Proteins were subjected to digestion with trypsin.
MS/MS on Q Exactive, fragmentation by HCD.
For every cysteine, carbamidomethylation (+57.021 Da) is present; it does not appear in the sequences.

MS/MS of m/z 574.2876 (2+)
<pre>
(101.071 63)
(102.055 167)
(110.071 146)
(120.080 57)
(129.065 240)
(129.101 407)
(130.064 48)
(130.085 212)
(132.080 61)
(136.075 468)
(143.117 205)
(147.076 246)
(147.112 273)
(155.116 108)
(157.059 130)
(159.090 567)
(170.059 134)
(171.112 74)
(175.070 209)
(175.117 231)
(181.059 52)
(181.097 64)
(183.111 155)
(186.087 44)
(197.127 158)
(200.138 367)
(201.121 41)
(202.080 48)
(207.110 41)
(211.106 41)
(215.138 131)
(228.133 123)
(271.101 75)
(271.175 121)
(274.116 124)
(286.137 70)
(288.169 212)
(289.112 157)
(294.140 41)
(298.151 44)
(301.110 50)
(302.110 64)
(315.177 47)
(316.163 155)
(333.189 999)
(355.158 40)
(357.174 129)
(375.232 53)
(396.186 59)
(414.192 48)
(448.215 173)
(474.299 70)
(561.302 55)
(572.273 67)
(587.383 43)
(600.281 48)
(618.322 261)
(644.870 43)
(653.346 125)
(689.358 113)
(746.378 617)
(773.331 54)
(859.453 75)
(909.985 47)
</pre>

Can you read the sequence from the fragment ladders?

Taking the precursor at m/z 574.2876 with its charge of 2+, we get a neutral mass of 1146.561 Da.

Series: y; read from: C-terminus; start: water plus a proton (19.018):
y1 147.112: +128.094 = K
y2 333.189: +186.077 = W
y3 448.215: +115.026 = D
y4 561.302: +113.087 = L/I
y5 618.322: +57.020 = G
y6 689.358: +71.036 = A
y7 746.378: +57.020 = G
y8 859.453: +113.075 = L/I
Mass difference, last y ion to MH+: 288.11 = tentatively C(+57.02) + K, order unknown

b fragments, read from the N-terminus, starting with one proton (1.007):
b2 175.070: +174.063 = possibly S + S
b3 289.112: +114.042 = N

These steps get as far as <174.063>NLGAGLDWK, leaving the gaps open. L is written for L/I.

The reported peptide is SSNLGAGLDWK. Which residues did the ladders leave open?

174.063: SS, 174.064 by calculation
Peptide mass: 1146.567 Da (calculated).

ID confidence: very strong
Fragment ions:
- y(2), 333.19
- y(7), 746.38
- immonium W, 159.09
- y(1)-18, 129.10
- int NL-28, 200.14
- y(1), 147.11
- y(5), 618.32
- a(2), 147.08
- int GA, 129.07
- y(1)-17, 130.09
- b(2), 175.07
- int LG-28, 143.12
- y(3), 448.22
- b(3), 289.11
- y(2)-17, 316.16
- b(2)-18, 157.06
- int AGLD, 357.17
- int DW-28, 274.12
- int NL, 228.13
- y(6), 689.36
- b(3)-18, 271.10
- y(8), 859.45
- int LG, 171.11
- int GLD, 286.14
- int DW, 302.11
- int GA-28, 101.07
- y(4), 561.30
- int SN, 202.08
- y(2)-18, 315.18
- int GAG, 186.09